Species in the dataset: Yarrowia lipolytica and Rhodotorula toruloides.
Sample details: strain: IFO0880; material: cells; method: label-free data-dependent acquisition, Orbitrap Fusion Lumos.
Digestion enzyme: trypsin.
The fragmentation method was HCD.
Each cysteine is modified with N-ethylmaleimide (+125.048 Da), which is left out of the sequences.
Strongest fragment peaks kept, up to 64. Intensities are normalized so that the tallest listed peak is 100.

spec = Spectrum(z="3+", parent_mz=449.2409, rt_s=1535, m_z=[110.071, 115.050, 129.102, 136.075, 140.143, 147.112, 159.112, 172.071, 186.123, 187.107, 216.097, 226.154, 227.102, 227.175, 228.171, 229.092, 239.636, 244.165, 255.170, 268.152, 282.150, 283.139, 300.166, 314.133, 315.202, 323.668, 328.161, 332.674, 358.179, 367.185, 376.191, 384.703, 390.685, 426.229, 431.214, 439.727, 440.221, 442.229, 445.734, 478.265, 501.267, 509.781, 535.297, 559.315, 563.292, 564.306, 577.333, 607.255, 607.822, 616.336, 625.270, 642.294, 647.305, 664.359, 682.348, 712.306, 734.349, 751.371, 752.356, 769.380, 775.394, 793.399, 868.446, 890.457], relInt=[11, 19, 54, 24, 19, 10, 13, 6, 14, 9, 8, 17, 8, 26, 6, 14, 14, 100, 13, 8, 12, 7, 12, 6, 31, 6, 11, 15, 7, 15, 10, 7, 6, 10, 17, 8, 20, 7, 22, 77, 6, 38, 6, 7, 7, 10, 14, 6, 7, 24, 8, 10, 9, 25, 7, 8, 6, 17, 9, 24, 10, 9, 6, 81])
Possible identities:
  GGNVKPESVYAPK 0.99
Theoretical neutral mass: 1344.7038 Da
Mass error: -2.1 ppm
Backbone bonds with an ion: 11 of 12
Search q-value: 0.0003
Measured neutral mass: 1344.701 Da
Order not fixed by the main ion series: none
Fragment ions:
115.05 b_2
129.10 y_1-H2O
136.08 imm. Y
147.11 y_1
159.11 int SV-CO
172.07 int GN
187.11 int SV
226.15 y_2-H2O
227.10 int PE
228.17 int VK
229.09 b_3
239.64 y_4++
244.17 y_2
268.15 b_6-H2O++
300.17 a_4
314.13 int PES
315.20 y_3
328.16 b_4
332.67 b_7-H2O++
376.19 b_8-H2O++
442.23 int KPES
445.73 y_8++
478.27 y_4
501.27 y_9-NH3++
509.78 y_9++
535.30 b_6-H2O
559.32 y_10++
577.33 y_5
607.82 y_11-NH3++
616.34 y_11++
647.31 int PESVYA
664.36 y_6
682.35 b_7
751.37 b_8-H2O
752.36 b_8-NH3
769.38 b_8
775.39 y_7-H2O
793.40 y_7
868.45 b_9
890.46 y_8